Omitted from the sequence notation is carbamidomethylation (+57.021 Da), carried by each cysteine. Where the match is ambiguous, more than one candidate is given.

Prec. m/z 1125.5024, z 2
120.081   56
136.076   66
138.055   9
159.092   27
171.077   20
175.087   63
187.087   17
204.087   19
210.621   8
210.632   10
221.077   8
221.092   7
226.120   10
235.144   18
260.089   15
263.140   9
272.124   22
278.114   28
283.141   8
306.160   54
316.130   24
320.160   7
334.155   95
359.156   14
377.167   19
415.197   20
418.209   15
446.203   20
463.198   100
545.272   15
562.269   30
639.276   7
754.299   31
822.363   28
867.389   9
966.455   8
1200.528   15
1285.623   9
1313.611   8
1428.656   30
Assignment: FWEVISDEHGIDPAGGYVGDS
Match confidence: 0.90
Modified residues: none | Calculated mass: 2248.9913 Da | Share of listed intensity explained: 78% | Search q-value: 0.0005 | From protein: Tubulin beta-6 chain (TUBB6, Q9BUF5) | Residues: 20-40 | Species: Homo sapiens
Peak assignments:
mz,ion
463.198,b3
334.155,b2
136.076,Imm-Y
120.081,Imm-F
306.160,a2
562.269,b4
1428.656,b12
822.363,y9
278.114,int. GGY
159.092,Imm-W
316.130,int. WE
272.124,int. VGD
415.197,int. WEV
446.203,int. PAGGY
377.167,y4
235.144,int. YV-CO
545.272,int. PAGGYV
260.089,y3-H2O
1200.528,b10
359.156,y4-H2O
226.120,int. PAG
263.140,int. YV
1285.623,a11
1313.611,b11
283.141,int. PAGG
221.077,y2
221.092,int. GY
320.160,int. GYV

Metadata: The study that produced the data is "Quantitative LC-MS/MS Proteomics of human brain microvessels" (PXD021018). Organism(s): Homo sapiens. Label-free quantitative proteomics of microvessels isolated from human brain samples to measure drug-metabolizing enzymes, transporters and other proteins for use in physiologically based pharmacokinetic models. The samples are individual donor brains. Conditions of this sample: material: brain microvessels; extract: tryptic peptides (FASP). Proteolytic enzyme: trypsin. Mass spectrometer Q Exactive HF, fragmentation HCD.